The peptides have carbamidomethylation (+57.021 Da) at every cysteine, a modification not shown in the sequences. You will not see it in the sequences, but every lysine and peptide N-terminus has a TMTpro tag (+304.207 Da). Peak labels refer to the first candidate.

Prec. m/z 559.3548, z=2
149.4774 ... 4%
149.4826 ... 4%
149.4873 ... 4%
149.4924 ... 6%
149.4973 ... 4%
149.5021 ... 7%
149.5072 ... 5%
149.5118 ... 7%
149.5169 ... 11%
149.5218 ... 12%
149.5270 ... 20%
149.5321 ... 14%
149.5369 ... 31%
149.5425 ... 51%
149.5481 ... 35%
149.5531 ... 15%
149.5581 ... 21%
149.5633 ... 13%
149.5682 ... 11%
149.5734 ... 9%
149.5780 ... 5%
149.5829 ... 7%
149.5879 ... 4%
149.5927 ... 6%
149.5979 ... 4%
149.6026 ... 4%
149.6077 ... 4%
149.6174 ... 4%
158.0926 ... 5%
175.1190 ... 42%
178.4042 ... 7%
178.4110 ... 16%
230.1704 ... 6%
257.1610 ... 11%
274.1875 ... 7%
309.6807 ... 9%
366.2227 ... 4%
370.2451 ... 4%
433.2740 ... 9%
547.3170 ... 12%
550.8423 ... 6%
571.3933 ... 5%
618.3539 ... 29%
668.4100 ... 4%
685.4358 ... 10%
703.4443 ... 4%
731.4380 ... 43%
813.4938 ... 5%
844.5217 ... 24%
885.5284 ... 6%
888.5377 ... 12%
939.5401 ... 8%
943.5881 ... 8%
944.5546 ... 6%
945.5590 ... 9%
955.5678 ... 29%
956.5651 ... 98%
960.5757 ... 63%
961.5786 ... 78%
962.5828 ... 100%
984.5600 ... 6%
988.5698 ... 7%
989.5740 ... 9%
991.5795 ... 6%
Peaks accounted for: y1-17 (158.0926) | y1 (175.1190) | y2-17 (257.1610) | y2 (274.1875) | y3-17 (370.2451) | b1 (433.2740) | b2 (547.3170) | p-17^2+ (550.8423) | y5 (571.3933) | b3 (618.3539) | y6-17 (668.4100) | y6 (685.4358) | a4 (703.4443) | b4 (731.4380) | b5 (844.5217) | b6 (943.5881)
Proposed peptide: QNALIVR 75% or QNALLVR 25%

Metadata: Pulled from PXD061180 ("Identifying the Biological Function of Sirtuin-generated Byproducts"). In terms of species, the sample is from Homo sapiens. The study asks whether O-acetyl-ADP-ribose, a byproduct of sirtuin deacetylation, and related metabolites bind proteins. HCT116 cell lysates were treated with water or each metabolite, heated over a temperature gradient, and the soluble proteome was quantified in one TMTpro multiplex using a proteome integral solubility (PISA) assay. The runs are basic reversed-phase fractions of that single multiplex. Sample details: strain: HCT116; material: cell lysate; extract: soluble fraction after 48-58 °C heat gradient; multiplexed treatments: water control, O-acetyl-ADP-ribose, ADP-ribose, nicotinamide, NAD, AMP (1 mM each). Protease for the digest: trypsin. The instrument in this experiment was Orbitrap Fusion Lumos; ions were fragmented by HCD.